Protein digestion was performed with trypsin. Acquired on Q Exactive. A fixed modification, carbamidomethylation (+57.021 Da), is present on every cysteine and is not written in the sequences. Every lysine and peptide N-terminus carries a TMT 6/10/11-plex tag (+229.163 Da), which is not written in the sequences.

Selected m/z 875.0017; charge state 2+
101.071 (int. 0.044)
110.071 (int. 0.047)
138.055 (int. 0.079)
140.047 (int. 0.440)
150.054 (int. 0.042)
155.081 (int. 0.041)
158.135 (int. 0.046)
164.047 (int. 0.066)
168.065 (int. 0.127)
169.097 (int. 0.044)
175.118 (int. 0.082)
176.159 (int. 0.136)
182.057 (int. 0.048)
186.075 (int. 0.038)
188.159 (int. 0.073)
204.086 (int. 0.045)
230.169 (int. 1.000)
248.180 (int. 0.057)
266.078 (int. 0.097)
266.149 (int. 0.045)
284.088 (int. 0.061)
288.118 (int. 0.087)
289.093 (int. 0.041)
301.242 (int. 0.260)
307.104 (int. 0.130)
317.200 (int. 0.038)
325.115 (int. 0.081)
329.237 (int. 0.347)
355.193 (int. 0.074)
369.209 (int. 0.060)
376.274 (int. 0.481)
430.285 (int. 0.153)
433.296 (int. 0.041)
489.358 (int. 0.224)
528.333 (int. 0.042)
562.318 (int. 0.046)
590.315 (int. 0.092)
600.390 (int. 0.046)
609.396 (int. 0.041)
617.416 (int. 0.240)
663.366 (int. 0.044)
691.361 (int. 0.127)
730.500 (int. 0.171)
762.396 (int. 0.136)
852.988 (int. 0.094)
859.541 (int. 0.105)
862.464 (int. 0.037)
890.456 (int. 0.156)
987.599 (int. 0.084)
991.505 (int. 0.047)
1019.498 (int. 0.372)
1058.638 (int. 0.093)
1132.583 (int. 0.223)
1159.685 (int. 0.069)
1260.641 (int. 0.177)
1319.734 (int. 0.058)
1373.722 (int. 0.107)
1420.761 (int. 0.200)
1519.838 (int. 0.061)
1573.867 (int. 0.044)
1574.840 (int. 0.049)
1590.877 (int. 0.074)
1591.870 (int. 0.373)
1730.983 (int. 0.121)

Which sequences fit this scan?
VTCTAQEIQIK
Certainty: firm

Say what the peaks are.
cleaved tag (230.169); y1 (376.274); b7 (1019.498); b1 (329.237); a1 (301.242); y3 (617.416); y2 (489.358); b8 (1132.583); y10 (1420.761); b9 (1260.641); y4 (730.500); b6 (890.456); b2 (430.285); b5 (762.396); b4 (691.361); b10 (1373.722); y5 (859.541); y7 (1058.638); b3 (590.315); y6 (987.599); y8 (1159.685); a7 (991.505); y3-NH3 (600.390); a3 (562.318); immonium Q (101.071); a4 (663.366); a6 (862.464)